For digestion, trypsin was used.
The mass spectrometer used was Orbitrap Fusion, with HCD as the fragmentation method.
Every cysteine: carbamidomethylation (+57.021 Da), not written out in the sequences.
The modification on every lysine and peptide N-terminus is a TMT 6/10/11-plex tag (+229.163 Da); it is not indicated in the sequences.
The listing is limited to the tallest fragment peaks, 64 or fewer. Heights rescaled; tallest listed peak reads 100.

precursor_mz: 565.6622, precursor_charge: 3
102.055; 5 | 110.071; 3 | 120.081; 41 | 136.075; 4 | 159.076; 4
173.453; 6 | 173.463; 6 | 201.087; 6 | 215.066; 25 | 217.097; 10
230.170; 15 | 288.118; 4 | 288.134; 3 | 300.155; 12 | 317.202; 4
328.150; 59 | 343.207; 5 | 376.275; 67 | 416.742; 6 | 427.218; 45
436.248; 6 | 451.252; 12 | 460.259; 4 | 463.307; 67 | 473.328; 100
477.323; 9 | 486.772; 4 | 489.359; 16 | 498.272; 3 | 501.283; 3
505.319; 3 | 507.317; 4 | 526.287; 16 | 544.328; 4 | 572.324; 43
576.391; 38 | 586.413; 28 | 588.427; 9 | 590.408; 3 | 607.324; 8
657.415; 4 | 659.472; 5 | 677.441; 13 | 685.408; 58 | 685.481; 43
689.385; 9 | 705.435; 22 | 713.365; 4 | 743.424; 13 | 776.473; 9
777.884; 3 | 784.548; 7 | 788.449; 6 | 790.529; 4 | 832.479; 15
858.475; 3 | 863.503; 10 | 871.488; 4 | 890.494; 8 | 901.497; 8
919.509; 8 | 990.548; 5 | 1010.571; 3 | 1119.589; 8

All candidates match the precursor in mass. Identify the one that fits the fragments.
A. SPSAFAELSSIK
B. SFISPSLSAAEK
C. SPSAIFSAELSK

SPSAIFSAELSK, labeled C.

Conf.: 99%
Explained peaks: 376.275 (y1), 463.307 (y2), 576.391 (y3), 705.435 (y4), 776.473 (y5), 863.503 (y6), 1010.571 (y7), 317.202 (b1), 501.283 (b3), 572.324 (b4), 685.408 (b5), 832.479 (b6), 919.509 (b7), 990.548 (b8), 1119.589 (b9), 901.497 (b7-18), 544.328 (a4), 657.415 (a5), 159.076 (SA internal), 201.087 (AE internal), 288.118 (SAE internal), 102.055 (Imm-E), 120.081 (Imm-F), 230.170 (intact tag)